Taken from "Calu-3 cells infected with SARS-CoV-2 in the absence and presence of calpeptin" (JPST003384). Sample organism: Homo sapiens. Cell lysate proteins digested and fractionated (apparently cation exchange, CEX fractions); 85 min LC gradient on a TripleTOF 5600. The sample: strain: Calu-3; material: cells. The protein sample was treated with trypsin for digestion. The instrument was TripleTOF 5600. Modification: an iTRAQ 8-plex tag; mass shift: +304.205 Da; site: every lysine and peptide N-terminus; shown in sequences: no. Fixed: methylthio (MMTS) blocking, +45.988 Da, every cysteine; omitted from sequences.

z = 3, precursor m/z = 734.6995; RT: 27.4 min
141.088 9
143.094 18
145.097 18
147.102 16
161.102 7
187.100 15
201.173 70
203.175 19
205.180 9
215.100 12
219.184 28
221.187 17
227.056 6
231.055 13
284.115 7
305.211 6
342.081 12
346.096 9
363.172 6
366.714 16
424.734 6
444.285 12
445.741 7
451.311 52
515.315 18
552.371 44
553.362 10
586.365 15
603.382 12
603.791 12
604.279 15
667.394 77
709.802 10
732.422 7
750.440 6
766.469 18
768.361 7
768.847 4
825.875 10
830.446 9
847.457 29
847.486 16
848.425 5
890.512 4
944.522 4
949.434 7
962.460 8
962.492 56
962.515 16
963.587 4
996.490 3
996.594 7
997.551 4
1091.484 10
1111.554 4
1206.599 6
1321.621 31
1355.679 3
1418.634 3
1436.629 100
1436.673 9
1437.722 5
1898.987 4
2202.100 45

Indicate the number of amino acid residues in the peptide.
The peptide has 14 residues.

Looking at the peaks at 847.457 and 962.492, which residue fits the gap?
The step is 115.035; aspartate (D) has residue mass 115.027 and matches it.

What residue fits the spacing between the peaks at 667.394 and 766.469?
The peaks are 99.075 apart, matching valine (V) with residue mass 99.068.

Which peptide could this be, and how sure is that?
RAAEDDEDDDVDTK (confidence 90%)

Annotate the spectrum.
1436.63 → b10
667.39 → y3
962.49 → b6
451.31 → y1
552.37 → y2
847.46 → b5
766.47 → y4
515.32 → b2-NH3
366.71 → b4^2
586.37 → b3-NH3
603.79 → b8^2
603.38 → b3
709.80 → b10-H2O^2
830.45 → b5-NH3
732.42 → b4
1111.55 → y7